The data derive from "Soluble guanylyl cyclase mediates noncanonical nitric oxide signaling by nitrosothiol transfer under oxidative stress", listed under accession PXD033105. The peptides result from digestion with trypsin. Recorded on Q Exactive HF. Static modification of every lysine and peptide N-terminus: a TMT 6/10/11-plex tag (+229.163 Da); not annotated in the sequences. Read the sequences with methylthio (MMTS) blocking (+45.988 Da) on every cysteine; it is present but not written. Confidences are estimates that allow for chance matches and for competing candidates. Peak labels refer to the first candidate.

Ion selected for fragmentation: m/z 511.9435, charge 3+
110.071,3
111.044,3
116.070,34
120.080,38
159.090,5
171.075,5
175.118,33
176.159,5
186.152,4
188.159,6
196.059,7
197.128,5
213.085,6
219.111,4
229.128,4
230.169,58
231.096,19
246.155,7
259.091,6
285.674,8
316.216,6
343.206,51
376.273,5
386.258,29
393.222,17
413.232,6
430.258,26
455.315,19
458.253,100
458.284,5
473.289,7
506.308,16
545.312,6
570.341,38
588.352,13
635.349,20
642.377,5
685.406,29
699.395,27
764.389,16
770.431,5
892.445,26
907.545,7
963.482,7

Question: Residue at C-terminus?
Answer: Residue: arginine (R).

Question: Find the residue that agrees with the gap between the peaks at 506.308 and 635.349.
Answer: The gap equals 129.041 and corresponds to glutamate (E), which has a residue mass of 129.043.

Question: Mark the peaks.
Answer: 175.12: y1 +R, 246.16: y2 +A, 393.22: y3 +F, 506.31: y4 +L, 635.35: y5 +E, 764.39: y6 +E, 892.45: y8 +GA, 963.48: y9 +A, 458.25: b2 +NN, 642.38: b4 +LA, 699.40: b5 +G, 770.43: b6 +A, 229.13: y2-NH3, 316.22: a1, 430.26: a2, 219.11: internal FA, 231.10: internal EE-CO, 259.09: internal EE, 120.08: imm(F), 230.17: intact tag

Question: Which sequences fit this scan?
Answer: NNLAGAEELFAR 0.99

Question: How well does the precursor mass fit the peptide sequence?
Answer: Since the calculated m/z is 511.9456, the error works out to -4.1 ppm.

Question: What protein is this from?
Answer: Clathrin heavy chain 1 (Cltc, Q68FD5, Mus musculus), residues 355 to 366; number of other genes with the same peptide: 2.